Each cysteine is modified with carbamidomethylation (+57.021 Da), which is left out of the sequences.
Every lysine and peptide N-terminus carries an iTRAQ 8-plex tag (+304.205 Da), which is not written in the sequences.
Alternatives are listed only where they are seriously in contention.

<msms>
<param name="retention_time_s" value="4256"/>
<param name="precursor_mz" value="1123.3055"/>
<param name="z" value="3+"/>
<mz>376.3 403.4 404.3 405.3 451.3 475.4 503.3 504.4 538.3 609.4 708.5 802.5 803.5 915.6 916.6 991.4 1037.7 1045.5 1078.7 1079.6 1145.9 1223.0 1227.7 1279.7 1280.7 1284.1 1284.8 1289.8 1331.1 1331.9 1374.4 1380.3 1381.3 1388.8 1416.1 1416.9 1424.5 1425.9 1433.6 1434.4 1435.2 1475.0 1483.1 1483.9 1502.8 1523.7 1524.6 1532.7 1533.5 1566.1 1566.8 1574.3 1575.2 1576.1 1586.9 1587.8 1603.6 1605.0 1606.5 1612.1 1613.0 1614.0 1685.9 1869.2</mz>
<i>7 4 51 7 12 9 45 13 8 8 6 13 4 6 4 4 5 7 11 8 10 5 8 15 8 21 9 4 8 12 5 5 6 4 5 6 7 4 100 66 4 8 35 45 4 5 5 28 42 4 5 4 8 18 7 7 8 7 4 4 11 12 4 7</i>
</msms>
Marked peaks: 451.3 = y1 +K, 538.3 = y2 +S, 609.4 = y3 +A, 708.5 = y4 +V, 1037.7 = y7 +LSE, 1279.7 = y9 +NQ, 1145.9 = y18^2+, 1284.1 = y20^2+ +LY, 1433.6 = y23^2+ +PSD, 1483.1 = y24^2+ +V, 404.3 = b1 +V, 503.3 = b2 +V, 802.5 = b5 +PSD, 915.6 = b6 +L, 1078.7 = b7 +Y, 1331.1 = b21^2+, 1380.3 = b22^2+ +V, 376.3 = a1, 475.4 = a2, 405.3 = b1 isotope, 504.4 = b2 isotope, 803.5 = b5 isotope, 916.6 = b6 isotope, 1079.6 = b7 isotope, 1280.7 = y9 isotope
Peptide call: VVPSDLYPLVLGFLRDNQLSEVASK [firm]
PTMs: only the fixed ones
Theoretical neutral mass: 3366.9013 Da
Precursor error: -2.0 ppm
Share of listed intensity explained: 51%
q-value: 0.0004
Protein: Nucleolar and coiled-body phosphoprotein 1 (Nolc1, P41777)
Neutral mass: 3366.895 Da
Residues whose order the peaks leave open: P3-D5, P8-D16, N17-Q18, L19-E21

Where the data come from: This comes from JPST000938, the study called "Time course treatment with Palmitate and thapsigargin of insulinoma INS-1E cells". Sample origin: Rattus rattus. Sample conditions: material: INS-1E insulinoma cells; strain: INS-1E. Digestion protease: trypsin. MS2 spectra: CID, acquired on LTQ Orbitrap Velos. MS2 resolution: low (0.5 m/z tolerance).